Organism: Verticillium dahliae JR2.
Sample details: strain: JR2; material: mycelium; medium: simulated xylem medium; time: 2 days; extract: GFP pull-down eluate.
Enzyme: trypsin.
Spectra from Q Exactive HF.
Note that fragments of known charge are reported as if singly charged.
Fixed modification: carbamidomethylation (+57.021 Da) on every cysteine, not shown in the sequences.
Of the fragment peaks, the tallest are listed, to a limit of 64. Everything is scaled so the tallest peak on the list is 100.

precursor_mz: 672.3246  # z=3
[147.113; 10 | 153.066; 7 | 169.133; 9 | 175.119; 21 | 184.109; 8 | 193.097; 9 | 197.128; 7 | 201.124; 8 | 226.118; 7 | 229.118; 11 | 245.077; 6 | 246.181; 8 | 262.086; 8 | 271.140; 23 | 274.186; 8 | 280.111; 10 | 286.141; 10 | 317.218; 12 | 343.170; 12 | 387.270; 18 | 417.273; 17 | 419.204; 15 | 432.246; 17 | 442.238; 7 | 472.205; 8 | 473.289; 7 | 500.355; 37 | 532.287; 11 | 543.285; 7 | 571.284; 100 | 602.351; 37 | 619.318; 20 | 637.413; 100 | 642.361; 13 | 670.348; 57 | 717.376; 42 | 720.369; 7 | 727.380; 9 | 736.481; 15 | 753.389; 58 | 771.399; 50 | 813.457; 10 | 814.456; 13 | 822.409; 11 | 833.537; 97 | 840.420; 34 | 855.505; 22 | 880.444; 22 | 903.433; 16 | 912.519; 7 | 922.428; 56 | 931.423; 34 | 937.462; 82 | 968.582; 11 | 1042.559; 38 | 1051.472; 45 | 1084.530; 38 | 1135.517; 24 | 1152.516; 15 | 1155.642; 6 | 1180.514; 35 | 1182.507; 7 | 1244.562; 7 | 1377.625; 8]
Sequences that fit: {"RADVEVTCFGYDGIDAVK": 0.99}
Precursor error: +2.7 ppm
Explained intensity: 47%
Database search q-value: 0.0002
Source protein: Eukaryotic translation initiation factor 2 subunit alpha (BJF96_g7903, A0A2J8BVP1)
Organism: Verticillium dahliae
Neutral mass: 2013.952 Da
Order not fixed by the main ion series: R1-D3, G13-I14
Assigned peaks: 147.113 -> y1, 201.124 -> VT internal, 229.118 -> VE internal, 246.181 -> y2, 262.086 -> TC internal, 286.141 -> b5^2, 317.218 -> y3, 343.170 -> b3, 432.246 -> y4, 442.238 -> b4, 543.285 -> a5, 571.284 -> b5, 602.351 -> y6, 642.361 -> a6, 670.348 -> b6, 717.376 -> y7, 753.389 -> b7-18, 771.399 -> b7, 880.444 -> y8, 903.433 -> a8, 931.423 -> b8, 937.462 -> y9, 1084.530 -> y10, 1135.517 -> b10, 1244.562 -> y11